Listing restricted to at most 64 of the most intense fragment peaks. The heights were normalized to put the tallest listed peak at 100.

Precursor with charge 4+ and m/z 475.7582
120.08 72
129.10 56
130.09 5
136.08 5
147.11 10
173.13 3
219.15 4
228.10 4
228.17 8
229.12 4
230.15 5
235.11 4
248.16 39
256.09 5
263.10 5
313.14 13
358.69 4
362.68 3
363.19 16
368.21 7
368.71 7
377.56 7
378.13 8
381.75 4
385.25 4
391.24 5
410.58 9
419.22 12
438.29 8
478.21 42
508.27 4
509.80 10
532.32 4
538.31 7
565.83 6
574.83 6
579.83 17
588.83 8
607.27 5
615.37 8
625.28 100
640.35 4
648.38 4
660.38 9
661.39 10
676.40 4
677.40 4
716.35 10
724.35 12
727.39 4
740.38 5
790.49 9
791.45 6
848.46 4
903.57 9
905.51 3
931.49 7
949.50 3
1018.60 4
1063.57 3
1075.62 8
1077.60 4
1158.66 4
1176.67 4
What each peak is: 625.28 is y5; 120.08 is immonium F; 129.10 is y1-H2O; 478.21 is y4; 248.16 is y2; 579.83 is b11-H2O++; 363.19 is y3; 313.14 is y5++; 724.35 is y6; 147.11 is y1; 509.80 is b9++; 790.49 is b7; 660.38 is b6-NH3; 903.57 is b8; 1075.62 is b10; 378.13 is int. FDD; 228.17 is b2; 588.83 is b11++; 538.31 is b10++; 136.08 is immonium Y; 263.10 is int. FD; 607.27 is y5-H2O; 130.09 is y1-NH3; 230.15 is y2-H2O; 391.24 is b3; 677.40 is b6; 229.12 is int. LD; 1018.60 is b9; 1158.66 is b11-H2O; 1176.67 is b11; 235.11 is int. FD-CO; 362.68 is y6++
Assignment: VKYKGTLLDGTVFDDTK (99%)
Elemental formula: C86H138N20O28 | Precursor mass error: +2.5 ppm | Explained intensity: 74% | Bonds covered: 13 of 16

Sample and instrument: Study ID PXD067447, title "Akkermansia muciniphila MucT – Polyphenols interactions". Sample organism: Akkermansia muciniphila ATCC BAA-835. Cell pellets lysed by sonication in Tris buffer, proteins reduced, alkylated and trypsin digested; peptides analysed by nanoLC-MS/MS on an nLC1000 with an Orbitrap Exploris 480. Experimental condition: strain: MucT (ATCC BAA-835); material: cells; medium: basal medium; treatment: vehicle control; time: 21 h. Protein cleavage by trypsin. MS2 spectra: HCD, acquired on Orbitrap Exploris 480.